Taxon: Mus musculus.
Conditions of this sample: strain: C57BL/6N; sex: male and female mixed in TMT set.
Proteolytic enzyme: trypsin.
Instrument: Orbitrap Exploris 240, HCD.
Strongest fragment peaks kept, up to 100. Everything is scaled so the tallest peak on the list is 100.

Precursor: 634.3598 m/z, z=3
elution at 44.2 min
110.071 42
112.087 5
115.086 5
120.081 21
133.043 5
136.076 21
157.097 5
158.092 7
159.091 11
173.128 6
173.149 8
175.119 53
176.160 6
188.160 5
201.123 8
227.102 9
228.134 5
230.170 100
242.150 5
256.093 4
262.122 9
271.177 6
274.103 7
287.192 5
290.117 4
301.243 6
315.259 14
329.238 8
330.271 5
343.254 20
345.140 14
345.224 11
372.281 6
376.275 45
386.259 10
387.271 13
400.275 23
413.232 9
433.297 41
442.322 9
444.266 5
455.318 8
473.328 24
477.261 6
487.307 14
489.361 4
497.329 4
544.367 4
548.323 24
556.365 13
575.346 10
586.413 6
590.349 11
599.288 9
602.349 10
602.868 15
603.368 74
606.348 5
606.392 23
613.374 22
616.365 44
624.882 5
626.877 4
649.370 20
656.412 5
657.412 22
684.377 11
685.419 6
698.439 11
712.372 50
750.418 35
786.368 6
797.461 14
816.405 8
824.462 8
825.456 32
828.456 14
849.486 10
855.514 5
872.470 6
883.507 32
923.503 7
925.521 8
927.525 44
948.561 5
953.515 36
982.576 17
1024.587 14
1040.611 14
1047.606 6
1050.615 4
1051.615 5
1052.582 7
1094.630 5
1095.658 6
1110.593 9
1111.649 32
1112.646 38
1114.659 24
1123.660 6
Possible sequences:
- RPNSGSLIQVVTTDGK(+229.16) - 99%
Modifications: a TMT 6/10/11-plex tag on K16; Calculated mass: 1900.0581 Da; Share of listed intensity explained: 33%; Bond coverage: 11 of 15; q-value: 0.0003; Residues whose order the peaks leave open: R1-P2, N3-S6
Peak labels:
m/z 376.275: y1
m/z 433.297: y2
m/z 548.323: y3
m/z 649.370: y4
m/z 750.418: y5
m/z 849.486: y6
m/z 948.561: y7
m/z 824.462: y14 2+
m/z 599.288: b6
m/z 712.372: b7
m/z 825.456: b8
m/z 413.232: b8 2+
m/z 953.515: b9
m/z 477.261: b9 2+
m/z 1052.582: b10
m/z 684.377: a7
m/z 797.461: a8
m/z 925.521: a9
m/z 1024.587: a10
m/z 256.093: internal TDG-H2O
m/z 274.103: internal TDG
m/z 112.087: immonium R-NH3
m/z 230.170: intact tag